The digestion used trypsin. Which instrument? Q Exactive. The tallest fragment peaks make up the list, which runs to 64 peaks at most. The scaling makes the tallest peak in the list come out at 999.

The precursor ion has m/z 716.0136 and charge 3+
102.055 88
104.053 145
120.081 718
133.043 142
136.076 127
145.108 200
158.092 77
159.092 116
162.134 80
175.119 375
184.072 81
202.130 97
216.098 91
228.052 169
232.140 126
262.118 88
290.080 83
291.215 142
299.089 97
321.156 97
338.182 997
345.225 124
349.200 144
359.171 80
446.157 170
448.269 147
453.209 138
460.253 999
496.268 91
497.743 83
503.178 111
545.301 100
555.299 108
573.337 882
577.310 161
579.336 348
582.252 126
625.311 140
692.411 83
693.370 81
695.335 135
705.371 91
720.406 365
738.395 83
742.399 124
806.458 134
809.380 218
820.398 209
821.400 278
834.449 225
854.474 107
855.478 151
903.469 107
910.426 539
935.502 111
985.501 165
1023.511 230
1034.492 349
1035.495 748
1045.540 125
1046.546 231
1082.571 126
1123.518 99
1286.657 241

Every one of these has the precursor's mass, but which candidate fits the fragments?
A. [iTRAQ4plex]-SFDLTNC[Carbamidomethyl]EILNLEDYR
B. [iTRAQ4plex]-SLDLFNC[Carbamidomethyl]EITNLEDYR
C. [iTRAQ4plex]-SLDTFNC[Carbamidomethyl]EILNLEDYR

B
Ion matches (b and y): 7 for A, 15 for B and 9 for C.

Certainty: 99%
Identified fragments: 175.12: y1, 338.18: y2, 453.21: y3, 582.25: y4, 695.34: y5, 809.38: y6, 910.43: y7, 1023.51: y8, 232.14: b1, 345.23: b2, 460.25: b3, 573.34: b4, 720.41: b5, 834.45: b6, 1123.52: b8, 158.09: y1-NH3, 321.16: y2-NH3, 692.41: a5, 806.46: a6, 216.10: internal TN, 262.12: internal FN, 290.08: internal C[Carbamidomethyl]E, 102.06: E immonium, 120.08: F immonium, 133.04: C(cam) immonium, 136.08: Y immonium, 145.11: cleaved tag